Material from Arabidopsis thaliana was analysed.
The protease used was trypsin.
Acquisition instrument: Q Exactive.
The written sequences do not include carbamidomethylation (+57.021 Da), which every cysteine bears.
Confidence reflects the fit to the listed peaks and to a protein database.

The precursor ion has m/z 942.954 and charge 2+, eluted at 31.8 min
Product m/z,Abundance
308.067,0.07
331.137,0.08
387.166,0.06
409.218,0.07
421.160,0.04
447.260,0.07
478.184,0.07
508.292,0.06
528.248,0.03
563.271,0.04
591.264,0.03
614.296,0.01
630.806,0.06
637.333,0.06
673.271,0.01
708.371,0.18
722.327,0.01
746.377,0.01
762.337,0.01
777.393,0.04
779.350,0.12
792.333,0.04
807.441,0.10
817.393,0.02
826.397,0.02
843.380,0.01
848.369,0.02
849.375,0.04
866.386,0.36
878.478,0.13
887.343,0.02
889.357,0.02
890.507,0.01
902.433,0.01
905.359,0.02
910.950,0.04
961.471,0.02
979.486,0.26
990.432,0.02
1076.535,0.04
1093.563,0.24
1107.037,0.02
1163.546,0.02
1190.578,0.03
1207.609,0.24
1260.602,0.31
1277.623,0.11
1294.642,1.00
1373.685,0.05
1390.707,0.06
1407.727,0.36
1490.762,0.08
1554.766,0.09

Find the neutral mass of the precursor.
Applying (m/z − 1.00728) × 2 yields 1883.893 Da.

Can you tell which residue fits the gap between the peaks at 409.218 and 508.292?
Gap: 99.074 | Match: valine (V) | Residue mass: 99.068

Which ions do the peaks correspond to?
331.137 b3
409.218 y3
421.160 int(CM(ox)I)
478.184 b4
508.292 y4
563.271 a5
591.264 b5
614.296 b6-CH4SO
637.333 y5
708.371 y6
792.333 b7
807.441 y7
849.375 y15-NH3^2
878.478 y8
889.357 b8-NH3
910.950 parent-CH4SO^2
1076.535 y10-NH3
1093.563 y10
1190.578 y11-NH3
1207.609 y11
1277.623 y12-NH3
1294.642 y12
1390.707 y13-NH3
1407.727 y13
1490.762 y14-CH4SO
1554.766 y14

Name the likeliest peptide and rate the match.
AVCM(ox)ISNNTAVAEVFSR
Confidence in the match: 99%
Could also be: none